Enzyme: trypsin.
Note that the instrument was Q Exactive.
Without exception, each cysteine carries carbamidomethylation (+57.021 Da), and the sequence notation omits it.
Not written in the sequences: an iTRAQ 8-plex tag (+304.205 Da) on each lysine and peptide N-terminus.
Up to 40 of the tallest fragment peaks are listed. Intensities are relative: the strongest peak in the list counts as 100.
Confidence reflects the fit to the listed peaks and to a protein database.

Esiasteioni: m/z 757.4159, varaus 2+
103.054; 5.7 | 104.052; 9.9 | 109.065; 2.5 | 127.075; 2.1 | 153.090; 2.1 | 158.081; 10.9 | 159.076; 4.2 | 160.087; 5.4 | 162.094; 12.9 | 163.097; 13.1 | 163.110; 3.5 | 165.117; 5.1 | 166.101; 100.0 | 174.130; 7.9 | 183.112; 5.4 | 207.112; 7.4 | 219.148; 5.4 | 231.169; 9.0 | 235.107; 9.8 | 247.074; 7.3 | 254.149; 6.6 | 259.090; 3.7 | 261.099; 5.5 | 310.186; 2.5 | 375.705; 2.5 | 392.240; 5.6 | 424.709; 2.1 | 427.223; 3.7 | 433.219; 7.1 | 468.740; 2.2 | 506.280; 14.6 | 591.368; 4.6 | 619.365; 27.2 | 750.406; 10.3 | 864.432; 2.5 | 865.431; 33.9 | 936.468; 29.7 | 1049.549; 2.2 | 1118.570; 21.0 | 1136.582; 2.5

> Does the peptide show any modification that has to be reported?
The answer is no.

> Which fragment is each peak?
imm(M) 104.05, internal SF-CO 207.11, y2 231.17, internal SF 235.11, internal MD 247.07, b1 392.24, b2 506.28, a3 591.37, b3 619.37, b4 750.41, b5 865.43, b6 936.47, b7 1049.55, b8-H2O 1118.57, b8 1136.58

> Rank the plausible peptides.
#1 SNLMDAISFVL (0.99)

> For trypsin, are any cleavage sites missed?
Zero.

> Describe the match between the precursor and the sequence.
Referenced to the computed m/z of 757.4155, the error is +0.5 ppm.